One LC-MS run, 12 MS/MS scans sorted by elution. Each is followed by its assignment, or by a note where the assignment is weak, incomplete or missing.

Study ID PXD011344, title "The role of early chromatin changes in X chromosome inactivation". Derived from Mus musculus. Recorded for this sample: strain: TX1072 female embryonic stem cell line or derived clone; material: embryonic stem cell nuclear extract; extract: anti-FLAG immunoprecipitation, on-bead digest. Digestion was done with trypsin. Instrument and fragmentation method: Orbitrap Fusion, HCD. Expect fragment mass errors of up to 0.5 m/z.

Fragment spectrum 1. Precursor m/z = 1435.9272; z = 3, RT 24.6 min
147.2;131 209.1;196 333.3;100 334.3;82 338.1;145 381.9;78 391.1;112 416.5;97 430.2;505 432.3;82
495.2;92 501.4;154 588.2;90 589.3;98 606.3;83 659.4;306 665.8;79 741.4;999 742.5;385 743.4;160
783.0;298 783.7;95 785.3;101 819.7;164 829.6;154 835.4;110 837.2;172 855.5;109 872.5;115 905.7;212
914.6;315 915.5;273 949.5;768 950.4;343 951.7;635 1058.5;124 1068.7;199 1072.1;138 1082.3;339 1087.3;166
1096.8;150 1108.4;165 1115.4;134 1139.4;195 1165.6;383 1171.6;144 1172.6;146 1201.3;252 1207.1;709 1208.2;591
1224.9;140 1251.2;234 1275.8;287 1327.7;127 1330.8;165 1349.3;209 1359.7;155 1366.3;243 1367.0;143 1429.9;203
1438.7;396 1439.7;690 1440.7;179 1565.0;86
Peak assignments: 147.2 [y1+] | 209.1 [b2+] | 333.3 [y3+] | 338.1 [b3+] | 430.2 [y4+] | 501.4 [y5+] | 588.2 [y6+] | 659.4 [y7+] | 665.8 [y13++] | 741.4 [y8-NH3+] | 742.5 [y8-NH3+ 13C] | 829.6 [y9+] | 1082.3 [y21++] | 1165.6 [b19++] | 1201.3 [b20++] | 1275.8 [y24++] | 1330.8 [y13+] | 1367.0 [b23++ or y36+++] | 1429.9 [prec-H2O+++]
Sequence: AHEEEEEEEEEN[Deamidated]RDEEEGEATTEEDDKEEAVASAPSVK, probability 0.25; else AHEEEEEEEEENRDEEEGEATTEEDDKEEAVASAPSVK with an M+1 precursor, probability 0.10

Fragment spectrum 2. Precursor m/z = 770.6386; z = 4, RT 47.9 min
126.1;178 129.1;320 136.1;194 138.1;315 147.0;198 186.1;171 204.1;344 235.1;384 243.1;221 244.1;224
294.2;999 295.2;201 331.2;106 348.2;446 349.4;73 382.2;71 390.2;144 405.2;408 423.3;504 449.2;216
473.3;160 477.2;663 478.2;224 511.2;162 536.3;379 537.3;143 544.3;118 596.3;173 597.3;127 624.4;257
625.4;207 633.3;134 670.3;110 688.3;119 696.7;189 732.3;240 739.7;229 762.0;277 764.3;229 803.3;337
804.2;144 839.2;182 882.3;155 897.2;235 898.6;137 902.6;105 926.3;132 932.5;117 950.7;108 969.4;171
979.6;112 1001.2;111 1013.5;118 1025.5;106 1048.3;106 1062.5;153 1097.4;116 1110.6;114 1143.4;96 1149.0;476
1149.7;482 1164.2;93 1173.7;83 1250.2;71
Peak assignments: 129.1 [y1-H2O+] | 136.1 [Y immonium] | 147.0 [y1+] | 244.1 [y2+] | 405.2 [y7++] | 696.7 [y15++ or y6+] | 764.3 [b20-H2O++] | 803.3 [y18++] | 882.3 [y20++] | 897.2 [b12+] | 969.4 [y22++] | 979.6 [y9+] | 1048.3 [y24++]
Sequence: SGGGGCGGGGSYSASSSSAAAAAAAAGAAVLPVKKPK with an M+1 precursor, probability 0.90

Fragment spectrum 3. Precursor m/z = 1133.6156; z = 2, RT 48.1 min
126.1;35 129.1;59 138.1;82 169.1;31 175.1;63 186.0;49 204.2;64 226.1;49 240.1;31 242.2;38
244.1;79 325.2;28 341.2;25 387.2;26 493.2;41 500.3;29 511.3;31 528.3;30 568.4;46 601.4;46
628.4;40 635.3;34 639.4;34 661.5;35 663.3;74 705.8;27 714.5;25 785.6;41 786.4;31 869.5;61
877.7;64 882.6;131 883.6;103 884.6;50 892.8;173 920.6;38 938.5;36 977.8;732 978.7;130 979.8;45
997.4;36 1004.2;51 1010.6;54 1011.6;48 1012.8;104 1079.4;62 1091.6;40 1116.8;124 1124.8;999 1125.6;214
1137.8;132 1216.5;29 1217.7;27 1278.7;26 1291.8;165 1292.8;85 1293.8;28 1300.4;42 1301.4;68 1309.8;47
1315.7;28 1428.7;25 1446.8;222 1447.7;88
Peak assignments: 175.1 [y1+] | 242.2 [b2+] | 387.2 [y3+] | 511.3 [b5-NH3+] | 528.3 [b5+] | 601.4 [y5+] | 628.4 [a6+] | 639.4 [b6-NH3+] | 714.5 [y6+] | 785.6 [y7+] | 882.6 [y8+] | 920.6 [y18++] | 938.5 [b9-H2O+] | 977.8 [y19++] | 1010.6 [y10+] | 1124.8 [prec-H2O++]
Sequence: QIANTKGNENAN[Deamidated]GAPAITLLVR, probability 0.50; else QIANTKGNENANGAPAITLLVR with an M+1 precursor, probability 0.35; else QIANTKGN[Deamidated]ENANGAPAITLLVR, probability 0.05

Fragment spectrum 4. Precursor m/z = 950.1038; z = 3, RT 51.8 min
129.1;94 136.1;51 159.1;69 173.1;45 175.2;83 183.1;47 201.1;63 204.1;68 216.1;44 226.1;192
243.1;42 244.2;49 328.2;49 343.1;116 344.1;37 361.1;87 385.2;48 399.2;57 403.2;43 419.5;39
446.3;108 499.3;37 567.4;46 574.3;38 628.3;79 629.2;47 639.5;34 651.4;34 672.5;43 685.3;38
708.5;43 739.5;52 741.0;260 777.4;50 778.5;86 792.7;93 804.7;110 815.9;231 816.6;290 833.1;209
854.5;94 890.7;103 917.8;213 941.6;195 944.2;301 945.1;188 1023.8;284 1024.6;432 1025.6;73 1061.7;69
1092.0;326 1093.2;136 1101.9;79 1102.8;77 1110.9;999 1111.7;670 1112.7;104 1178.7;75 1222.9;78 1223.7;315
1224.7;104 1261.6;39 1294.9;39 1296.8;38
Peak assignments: 159.1 [W immonium] | 173.1 [a2+] | 175.2 [y1+] | 183.1 [b2-H2O+] | 201.1 [b2+] | 385.2 [b4-H2O+] | 403.2 [b4+] | 446.3 [y4+] | 628.3 [b6+] | 741.0 [y20+++] | 804.7 [y14++ or b16-H2O++] | 815.9 [y22+++] | 833.1 [y15++] | 890.7 [y16++] | 1092.0 [b20++] | 1110.9 [y20++]
Sequence: EASDPQPEDVDGGLKSWRESCDSALR with an M+1 precursor, probability 0.85

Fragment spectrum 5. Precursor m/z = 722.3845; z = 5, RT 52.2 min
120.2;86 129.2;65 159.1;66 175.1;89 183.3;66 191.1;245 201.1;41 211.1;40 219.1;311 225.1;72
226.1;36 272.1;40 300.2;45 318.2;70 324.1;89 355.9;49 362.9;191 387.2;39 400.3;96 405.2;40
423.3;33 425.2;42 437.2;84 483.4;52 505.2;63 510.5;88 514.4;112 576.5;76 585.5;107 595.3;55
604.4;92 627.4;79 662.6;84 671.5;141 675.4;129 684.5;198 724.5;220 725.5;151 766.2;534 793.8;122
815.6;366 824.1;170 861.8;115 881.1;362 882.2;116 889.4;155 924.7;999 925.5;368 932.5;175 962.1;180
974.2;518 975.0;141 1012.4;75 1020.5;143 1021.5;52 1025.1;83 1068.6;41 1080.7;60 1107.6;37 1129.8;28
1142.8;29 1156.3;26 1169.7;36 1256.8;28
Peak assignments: 120.2 [F immonium] | 159.1 [W immonium] | 175.1 [y1+] | 219.1 [b3++] | 272.1 [a2+] | 300.2 [b2+] | 362.9 [y6++] | 400.3 [y3+] | 437.2 [b3+] | 514.4 [y4+] | 627.4 [y5+] | 671.5 [b10++ or y18+++] | 675.4 [b5+] | 724.5 [y6+] | 824.1 [b20+++] | 861.8 [b21+++] | 924.7 [y8+] | 925.5 [y8+ 13C] | 1080.7 [b17++] | 1169.7 [b19-H2O++]
Sequence: IWHHTFYNELRVAPEEHPVLLTEAPLNPKR with an M+1 precursor, probability 0.80; else IWHHTFYN[Deamidated]ELRVAPEEHPVLLTEAPLNPKR, probability 0.20
A deamidated peptide is hard to tell from a heavier isotope of the unmodified one.

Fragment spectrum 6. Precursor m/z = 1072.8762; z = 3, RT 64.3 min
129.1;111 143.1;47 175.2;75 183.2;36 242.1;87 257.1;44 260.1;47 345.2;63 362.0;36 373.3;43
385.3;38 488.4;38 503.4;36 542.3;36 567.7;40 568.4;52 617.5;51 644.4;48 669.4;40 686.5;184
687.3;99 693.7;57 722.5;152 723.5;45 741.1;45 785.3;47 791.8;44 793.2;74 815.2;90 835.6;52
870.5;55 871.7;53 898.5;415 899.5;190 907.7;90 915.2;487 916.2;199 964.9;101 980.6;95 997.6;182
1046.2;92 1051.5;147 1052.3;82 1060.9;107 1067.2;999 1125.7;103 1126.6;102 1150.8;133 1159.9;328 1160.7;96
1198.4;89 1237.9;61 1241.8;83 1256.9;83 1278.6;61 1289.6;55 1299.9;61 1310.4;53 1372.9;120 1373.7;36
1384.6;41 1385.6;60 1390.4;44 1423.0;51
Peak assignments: 175.2 [y1+] | 257.1 [b2+] | 385.3 [y4-NH3+] | 669.4 [y7-NH3+] | 686.5 [y7+] | 898.5 [y9+] | 899.5 [y9+ 13C] | 980.6 [y10-NH3+ or b18-H2O++] | 997.6 [y10+] | 1046.2 [b19++] | 1125.7 [y11+] | 1150.8 [b21-H2O++] | 1159.9 [b21++] | 1256.9 [y23++] | 1289.6 [b12+]
Sequence: QQSTGSDRLSQTPESLDFLKVPDQGVAGVR with an M+1 precursor, probability 0.35; else QQ[Deamidated]STGSDRLSQTPESLDFLKVPDQGVAGVR, probability 0.20; else QQSTGSDRLSQ[Deamidated]TPESLDFLKVPDQGVAGVR, probability 0.10

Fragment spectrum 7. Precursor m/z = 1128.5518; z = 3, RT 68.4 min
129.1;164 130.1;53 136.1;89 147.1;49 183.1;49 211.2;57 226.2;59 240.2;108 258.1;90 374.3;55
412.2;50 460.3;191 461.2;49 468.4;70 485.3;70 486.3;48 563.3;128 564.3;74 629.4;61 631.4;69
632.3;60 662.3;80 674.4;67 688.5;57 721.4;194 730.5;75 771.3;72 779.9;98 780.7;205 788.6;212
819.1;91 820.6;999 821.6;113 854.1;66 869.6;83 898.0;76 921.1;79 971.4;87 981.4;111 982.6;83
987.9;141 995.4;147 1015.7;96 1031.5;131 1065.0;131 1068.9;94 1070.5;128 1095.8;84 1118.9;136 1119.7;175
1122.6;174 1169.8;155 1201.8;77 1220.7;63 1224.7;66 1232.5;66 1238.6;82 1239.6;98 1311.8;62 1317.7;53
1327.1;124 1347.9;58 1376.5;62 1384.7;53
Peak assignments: 129.1 [y1-H2O+] | 136.1 [Y immonium] | 147.1 [y1+] | 240.2 [b2-H2O+] | 258.1 [b2+] | 460.3 [y4+] | 461.2 [y4+ 13C] | 468.4 [b4+] | 563.3 [y5+] | 631.4 [b5+] | 662.3 [y6+] | 730.5 [b6+] | 869.6 [b8-NH3+] | 898.0 [y17++] | 921.1 [b17-H2O++] | 981.4 [y9+] | 982.6 [y9+ 13C] | 987.9 [b18++] | 1238.6 [y11+] | 1239.6 [y23-H2O++] | 1317.7 [y25-H2O++] | 1327.1 [y25++] | 1376.5 [y26++]
Sequence: KEPLYVGVDDDKEVATVDGLEQGYVVCPSEK with an M+2 precursor, probability 0.65; else KEPLYVGVDDDKEVATVDGLEQ[Deamidated]GYVVCPSEK with an M+1 precursor, probability 0.25
A deamidated peptide is hard to tell from a heavier isotope of the unmodified one.

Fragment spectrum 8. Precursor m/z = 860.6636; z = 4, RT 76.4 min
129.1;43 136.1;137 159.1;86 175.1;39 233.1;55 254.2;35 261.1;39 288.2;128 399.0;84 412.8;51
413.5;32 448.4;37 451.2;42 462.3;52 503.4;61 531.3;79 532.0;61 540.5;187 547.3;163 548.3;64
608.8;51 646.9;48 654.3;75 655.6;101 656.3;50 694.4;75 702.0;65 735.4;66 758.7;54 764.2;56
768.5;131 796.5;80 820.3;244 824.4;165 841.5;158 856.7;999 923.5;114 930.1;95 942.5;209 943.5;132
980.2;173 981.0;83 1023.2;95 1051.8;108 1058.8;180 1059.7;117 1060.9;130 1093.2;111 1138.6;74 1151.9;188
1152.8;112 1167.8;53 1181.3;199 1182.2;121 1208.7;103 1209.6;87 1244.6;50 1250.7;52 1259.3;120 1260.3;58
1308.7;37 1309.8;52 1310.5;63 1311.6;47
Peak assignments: 136.1 [Y immonium] | 159.1 [W immonium] | 175.1 [y1+] | 233.1 [a2+] | 261.1 [b2+] | 288.2 [y2+] | 462.3 [b8++] | 503.4 [b4+] | 531.3 [y4+] | 540.5 [y8++] | 608.8 [y9++] | 694.4 [y5+] | 702.0 [y10++] | 824.4 [y6-NH3+] | 841.5 [y6+] | 923.5 [b8+] | 942.5 [y7+] | 980.2 [y23+++] | 1023.2 [y24+++] | 1051.8 [b25+++] | 1058.8 [y16++] | 1060.9 [y25+++] | 1093.2 [y26+++] | 1138.6 [b10+] | 1151.9 [y17++] | 1181.3 [b19++] | 1208.7 [y18++] | 1259.3 [y19++]
Sequence: YPIEHGIITNWDDME[Dehydrated]KIWHHTFYNELR, probability 0.65; else YPIEHGIITNWDD[Dehydrated]MEKIWHHTFYNELR, probability 0.10; else YPIEHGIITNWD[Dehydrated]DMEKIWHHTFYNELR, probability 0.10
The site of the modification is ambiguous.

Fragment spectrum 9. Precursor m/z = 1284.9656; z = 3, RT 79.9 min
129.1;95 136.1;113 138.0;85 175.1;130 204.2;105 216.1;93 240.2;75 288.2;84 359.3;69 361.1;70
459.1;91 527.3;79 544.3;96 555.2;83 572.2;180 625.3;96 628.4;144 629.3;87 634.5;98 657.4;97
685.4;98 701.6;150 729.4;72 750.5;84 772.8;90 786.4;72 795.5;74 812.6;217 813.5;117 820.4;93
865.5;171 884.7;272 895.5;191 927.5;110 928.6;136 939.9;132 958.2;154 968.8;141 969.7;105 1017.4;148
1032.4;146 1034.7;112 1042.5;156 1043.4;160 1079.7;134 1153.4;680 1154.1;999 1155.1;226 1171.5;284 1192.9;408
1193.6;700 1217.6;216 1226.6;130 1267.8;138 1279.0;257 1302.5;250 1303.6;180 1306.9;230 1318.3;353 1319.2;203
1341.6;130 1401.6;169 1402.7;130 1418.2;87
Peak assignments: 175.1 [y1+] | 216.1 [b2+] | 288.2 [y2+] | 359.3 [y3+] | 459.1 [b4+] | 544.3 [a5+] | 555.2 [b5-NH3+] | 572.2 [b5+] | 625.3 [y5+] | 657.4 [a6+] | 685.4 [b6+] | 701.6 [y12++] | 786.4 [y14++] | 795.5 [b7-H2O+] | 884.7 [y16++] | 927.5 [y8+] | 1017.4 [b9+] | 1042.5 [y9+] | 1043.4 [b19++] | 1153.4 [y10-H2O+] | 1171.5 [y10+] | 1217.6 [b11+] | 1302.5 [y11+] | 1303.6 [y11+ 13C] | 1318.3 [y24++] | 1341.6 [b25++] | 1401.6 [y12+] | 1402.7 [y12+ 13C] | 1418.2 [y26++]
Sequence: SQENILQGFSLPNKEGVDQPVAVVMEDSSQHEALR with an M+1 precursor, probability 0.70; else SQENILQGFSLPNKEGVDQ[Deamidated]PVAVVMEDSSQHEALR, probability 0.10; else SQENILQGFSLPN[Deamidated]KEGVDQPVAVVMEDSSQHEALR, probability 0.05

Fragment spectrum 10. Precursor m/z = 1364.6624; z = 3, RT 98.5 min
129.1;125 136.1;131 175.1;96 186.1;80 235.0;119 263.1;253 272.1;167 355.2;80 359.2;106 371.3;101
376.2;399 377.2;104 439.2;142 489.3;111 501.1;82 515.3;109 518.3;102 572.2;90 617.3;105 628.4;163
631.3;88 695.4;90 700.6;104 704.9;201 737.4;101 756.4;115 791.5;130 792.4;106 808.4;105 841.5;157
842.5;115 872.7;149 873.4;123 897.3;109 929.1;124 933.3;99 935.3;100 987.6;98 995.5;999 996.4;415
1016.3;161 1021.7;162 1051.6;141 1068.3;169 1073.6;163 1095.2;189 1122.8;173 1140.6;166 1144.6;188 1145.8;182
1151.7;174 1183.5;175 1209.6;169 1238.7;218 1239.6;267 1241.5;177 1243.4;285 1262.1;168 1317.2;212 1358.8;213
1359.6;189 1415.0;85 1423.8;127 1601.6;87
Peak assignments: 136.1 [Y immonium] | 175.1 [y1+] | 186.1 [y3++] | 235.0 [a2+] | 263.1 [b2+] | 272.1 [y2+] | 371.3 [y3+] | 376.2 [b3+] | 377.2 [b3+ 13C] | 489.3 [b4+] | 617.3 [b5+] | 628.4 [y5+] | 704.9 [y12++] | 873.4 [b8-NH3+] | 929.1 [y16++] | 987.6 [b9+] | 1021.7 [y18++] | 1068.3 [y30+++] | 1095.2 [y19++] | 1151.7 [y20++] | 1209.6 [y10+] | 1241.5 [b35+++] | 1358.8 [prec-H2O+++] | 1423.8 [y26++]
Sequence: DFIIQTGDPTGTGR[Deamidated]GGESIFGQLYGDQASFFEAEKVPR, probability 0.50; else DFIIQTGDPTGTGRGGESIFGQ[Deamidated]LYGDQASFFEAEKVPR, probability 0.20; else DFIIQTGDPTGTGRGGESIFGQLYGDQASFFEAEKVPR with an M+1 precursor, probability 0.15; else DFIIQTGDPTGTGRGGESIFGQLYGDQ[Deamidated]ASFFEAEKVPR, probability 0.10

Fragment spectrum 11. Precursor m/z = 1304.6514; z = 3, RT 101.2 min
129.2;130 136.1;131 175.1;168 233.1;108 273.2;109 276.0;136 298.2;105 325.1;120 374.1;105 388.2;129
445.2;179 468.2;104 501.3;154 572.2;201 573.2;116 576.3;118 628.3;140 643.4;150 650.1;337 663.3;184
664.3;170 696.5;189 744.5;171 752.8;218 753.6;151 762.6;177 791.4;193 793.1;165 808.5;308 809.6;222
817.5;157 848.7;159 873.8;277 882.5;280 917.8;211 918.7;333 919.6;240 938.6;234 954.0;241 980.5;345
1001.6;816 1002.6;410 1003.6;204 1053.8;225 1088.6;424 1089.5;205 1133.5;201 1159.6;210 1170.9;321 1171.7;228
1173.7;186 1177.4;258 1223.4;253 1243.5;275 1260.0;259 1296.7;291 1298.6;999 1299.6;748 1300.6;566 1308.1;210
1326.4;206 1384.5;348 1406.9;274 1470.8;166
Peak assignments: 175.1 [y1+] | 325.1 [b3-H2O+] | 374.1 [y3+] | 445.2 [y4+] | 468.2 [b8++] | 501.3 [y9++] | 576.3 [y5+] | 650.1 [y12++] | 663.3 [y6+] | 696.5 [b12++] | 791.4 [y7+] | 882.5 [b15++] | 954.0 [y18++] | 1001.6 [y9+] | 1002.6 [y9+ 13C] | 1053.8 [b19++] | 1088.6 [y10+] | 1089.5 [y10+ 13C] | 1159.6 [b10-NH3+] | 1470.8 [y14+]
Sequence: QTIAHQQQQLTNLQMAAVTMGFGDPLSPLQSMAAQR with an M+1 precursor, probability 0.90

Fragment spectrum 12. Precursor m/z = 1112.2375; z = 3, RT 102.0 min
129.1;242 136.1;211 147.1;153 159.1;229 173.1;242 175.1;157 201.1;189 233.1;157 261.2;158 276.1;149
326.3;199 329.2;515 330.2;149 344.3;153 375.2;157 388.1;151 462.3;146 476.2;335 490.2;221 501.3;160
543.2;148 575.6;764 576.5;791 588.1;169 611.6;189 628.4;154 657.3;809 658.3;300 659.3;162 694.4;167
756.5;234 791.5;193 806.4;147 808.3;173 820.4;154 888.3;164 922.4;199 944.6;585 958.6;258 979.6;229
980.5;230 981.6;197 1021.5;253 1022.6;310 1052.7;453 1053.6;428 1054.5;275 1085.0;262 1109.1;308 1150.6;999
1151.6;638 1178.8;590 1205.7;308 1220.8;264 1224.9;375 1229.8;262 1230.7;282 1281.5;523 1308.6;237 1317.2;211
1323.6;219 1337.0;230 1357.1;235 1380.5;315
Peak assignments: 129.1 [y1-H2O+] | 136.1 [Y immonium] | 147.1 [y1+] | 159.1 [W immonium] | 173.1 [a2+] | 201.1 [b2+] | 329.2 [b3+] | 476.2 [b4+] | 490.2 [b8++] | 543.2 [y6-NH3+] | 657.3 [y7+] | 658.3 [y7+ 13C] | 756.5 [y8+] | 1053.6 [y11+] | 1054.5 [y11+ 13C] | 1150.6 [y12+] | 1151.6 [y12+ 13C] | 1220.8 [y24-H2O++] | 1229.8 [y24++] | 1380.5 [y26++]
Sequence: SIQFVDWCPTGFKVGINYQPPTVVPGGDLAK with an M+1 precursor, probability 0.70; else SIQFVDWCPTGFKVGIN[Deamidated]YQPPTVVPGGDLAK, probability 0.10; else SIQFVDWCPTGFKVGINYQ[Deamidated]PPTVVPGGDLAK, probability 0.05